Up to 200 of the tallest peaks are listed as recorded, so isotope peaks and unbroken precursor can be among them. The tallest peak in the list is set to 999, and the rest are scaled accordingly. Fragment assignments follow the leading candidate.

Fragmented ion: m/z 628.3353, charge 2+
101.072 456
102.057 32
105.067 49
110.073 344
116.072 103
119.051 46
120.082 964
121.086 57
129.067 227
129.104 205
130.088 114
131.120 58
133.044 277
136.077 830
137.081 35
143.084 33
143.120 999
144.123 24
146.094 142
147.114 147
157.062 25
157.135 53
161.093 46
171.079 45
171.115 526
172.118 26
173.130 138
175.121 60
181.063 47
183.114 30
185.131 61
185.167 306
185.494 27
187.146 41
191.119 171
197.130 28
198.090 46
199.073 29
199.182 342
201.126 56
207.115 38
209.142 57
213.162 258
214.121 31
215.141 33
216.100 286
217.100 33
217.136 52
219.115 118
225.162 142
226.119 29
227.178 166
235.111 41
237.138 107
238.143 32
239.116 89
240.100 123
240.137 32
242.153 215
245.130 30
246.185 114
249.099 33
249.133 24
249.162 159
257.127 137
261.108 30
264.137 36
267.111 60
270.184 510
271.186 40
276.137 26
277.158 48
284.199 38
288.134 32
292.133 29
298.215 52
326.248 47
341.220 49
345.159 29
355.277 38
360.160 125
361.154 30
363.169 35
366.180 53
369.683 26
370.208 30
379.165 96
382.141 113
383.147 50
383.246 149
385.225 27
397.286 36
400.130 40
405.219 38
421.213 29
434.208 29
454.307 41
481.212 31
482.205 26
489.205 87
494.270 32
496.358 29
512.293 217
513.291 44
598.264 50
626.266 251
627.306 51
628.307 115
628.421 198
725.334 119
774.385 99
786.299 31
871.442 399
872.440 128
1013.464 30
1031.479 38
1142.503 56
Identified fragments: -
Best match: none found
Neutral mass: 1254.656 Da

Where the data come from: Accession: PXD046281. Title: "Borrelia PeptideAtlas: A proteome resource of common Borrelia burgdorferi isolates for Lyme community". The analysed material came from Borreliella burgdorferi. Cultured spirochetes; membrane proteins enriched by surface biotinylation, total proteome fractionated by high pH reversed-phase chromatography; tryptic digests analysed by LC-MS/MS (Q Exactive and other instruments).